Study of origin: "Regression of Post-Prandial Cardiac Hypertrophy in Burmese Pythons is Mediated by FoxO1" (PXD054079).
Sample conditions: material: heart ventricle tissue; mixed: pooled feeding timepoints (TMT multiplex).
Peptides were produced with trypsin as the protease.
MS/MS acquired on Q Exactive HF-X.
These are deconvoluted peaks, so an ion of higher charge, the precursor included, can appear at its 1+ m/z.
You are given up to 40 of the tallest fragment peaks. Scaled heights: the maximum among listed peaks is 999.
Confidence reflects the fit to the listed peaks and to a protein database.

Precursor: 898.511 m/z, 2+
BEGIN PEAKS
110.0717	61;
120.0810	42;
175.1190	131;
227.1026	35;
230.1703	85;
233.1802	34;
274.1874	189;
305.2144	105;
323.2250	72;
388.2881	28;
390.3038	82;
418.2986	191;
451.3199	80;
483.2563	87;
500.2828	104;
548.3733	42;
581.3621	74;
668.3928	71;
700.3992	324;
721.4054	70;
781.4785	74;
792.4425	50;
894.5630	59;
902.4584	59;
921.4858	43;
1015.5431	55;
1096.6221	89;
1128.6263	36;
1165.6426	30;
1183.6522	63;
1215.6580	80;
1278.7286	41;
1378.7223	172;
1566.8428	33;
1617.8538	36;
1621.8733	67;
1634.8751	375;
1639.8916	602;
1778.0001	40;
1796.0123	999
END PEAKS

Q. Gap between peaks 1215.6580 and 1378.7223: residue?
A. The spacing of 163.0643 matches tyrosine (Y), whose residue mass is 163.0633.

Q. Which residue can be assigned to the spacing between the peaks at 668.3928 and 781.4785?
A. Between the peaks lies a gap of 113.0857, matching leucine or isoleucine (L/I), for which the residue mass is 113.0841.

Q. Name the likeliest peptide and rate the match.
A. [TMTpro]-LYSLLSDSIPEVR
P(correct): 99%
Other candidates: none close

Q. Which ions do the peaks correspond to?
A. [(175.12, "y1"), (227.10, "int. PE"), (274.19, "y2"), (305.21, "whole tag"), (390.30, "a1"), (418.30, "b1"), (483.26, "y4-NH3"), (500.28, "y4"), (581.36, "b2"), (668.39, "b3"), (700.40, "y6"), (781.48, "b4"), (894.56, "b5"), (902.46, "y8"), (1015.54, "y9"), (1096.62, "b7"), (1128.63, "y10"), (1165.64, "b8-H2O"), (1183.65, "b8"), (1215.66, "y11"), (1278.73, "b9-H2O"), (1378.72, "y12"), (1796.01, "precursor")]